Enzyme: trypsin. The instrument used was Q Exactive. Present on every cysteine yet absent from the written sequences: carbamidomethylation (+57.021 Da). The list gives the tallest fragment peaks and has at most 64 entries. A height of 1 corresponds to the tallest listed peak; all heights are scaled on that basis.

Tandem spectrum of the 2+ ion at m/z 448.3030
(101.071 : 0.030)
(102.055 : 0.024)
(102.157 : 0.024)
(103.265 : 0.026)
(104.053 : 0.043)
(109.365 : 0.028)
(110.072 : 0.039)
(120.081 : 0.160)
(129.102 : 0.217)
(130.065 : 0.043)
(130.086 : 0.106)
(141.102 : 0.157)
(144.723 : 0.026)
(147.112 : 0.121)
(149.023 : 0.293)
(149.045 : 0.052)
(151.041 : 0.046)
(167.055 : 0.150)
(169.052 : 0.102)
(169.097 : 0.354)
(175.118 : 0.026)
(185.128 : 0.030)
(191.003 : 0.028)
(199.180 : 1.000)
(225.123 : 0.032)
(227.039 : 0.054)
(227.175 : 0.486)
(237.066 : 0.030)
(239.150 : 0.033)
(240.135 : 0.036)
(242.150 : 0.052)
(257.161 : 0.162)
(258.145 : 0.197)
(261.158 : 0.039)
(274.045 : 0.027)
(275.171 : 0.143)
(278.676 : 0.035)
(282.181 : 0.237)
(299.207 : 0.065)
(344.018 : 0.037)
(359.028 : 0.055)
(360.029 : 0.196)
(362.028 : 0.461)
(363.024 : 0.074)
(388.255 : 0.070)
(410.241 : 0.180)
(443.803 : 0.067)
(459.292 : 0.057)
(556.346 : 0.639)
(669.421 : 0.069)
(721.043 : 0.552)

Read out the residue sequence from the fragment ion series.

The precursor at m/z 448.3030, charge 2+, has a neutral mass of 894.591 Da.

Start at 19.018 (water plus a proton) and follow the y series from the C-terminus:
y1 147.112: +128.094 = K
y2 275.171: +128.059 = Q
y3 388.255: +113.084 = L/I
y4 459.292: +71.037 = A
y5 556.346: +97.054 = P
The gap from the last y ion to the whole peptide (MH+) is 339.25, which corresponds to unidentified residues

That gives (339.25 Da)PALQK; these steps do not settle the rest. Mass does not tell L from I, so L stands for either.

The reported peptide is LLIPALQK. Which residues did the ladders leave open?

Gap 339.25 -> LLI (339.252)
Peptide mass: 894.590 Da (calculated).

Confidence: 98%
Explained peaks: 199.180 = a2, 556.346 = y5, 227.175 = b2, 169.097 = internal PA, 282.181 = internal IPA, 129.102 = y1-H2O, 258.145 = y2-NH3, 410.241 = internal PALQ, 257.161 = y2-H2O, 141.102 = internal PA-CO, 275.171 = y2, 147.112 = y1, 130.086 = y1-NH3, 388.255 = y3, 459.292 = y4, 242.150 = internal LQ, 278.676 = y5²⁺, 101.071 = immonium Q, 185.128 = internal AL